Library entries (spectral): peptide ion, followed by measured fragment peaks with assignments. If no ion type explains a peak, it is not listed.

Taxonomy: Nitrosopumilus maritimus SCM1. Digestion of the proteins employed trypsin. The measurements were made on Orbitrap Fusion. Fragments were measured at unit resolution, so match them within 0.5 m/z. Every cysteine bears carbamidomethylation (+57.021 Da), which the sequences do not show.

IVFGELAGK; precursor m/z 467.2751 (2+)
120.1	15	imm. F
129.2	9	y1-H2O
147.1	7	y1
185.2	100	a2
204.1	11	y2
213.2	29	b2
275.2	20	y3
360.2	4	b3
388.4	14	y4
417.3	2	b4
517.4	5	y5
518.3	8	a5
546.3	3	b5
557.3	2	y6-NH3
574.4	28	y6
575.4	9	y6+i
703.4	4	y7-H2O
721.4	100	y7
722.4	43	y7+i
820.5	15	y8
821.5	9	y8+i
How sure: almost certain

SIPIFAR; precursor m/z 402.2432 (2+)
120.2	39	imm. F
173.3	100	a2
175.2	11	y1
183.3	38	b2-H2O
201.2	10	b2
229.2	3	y2-NH3
246.2	4	y2
302.3	25	y5^2
376.3	6	y3-NH3
506.4	32	y4
507.3	8	y4+i
586.4	4	y5-NH3
603.4	77	y5
604.4	24	y5+i
How sure: almost certain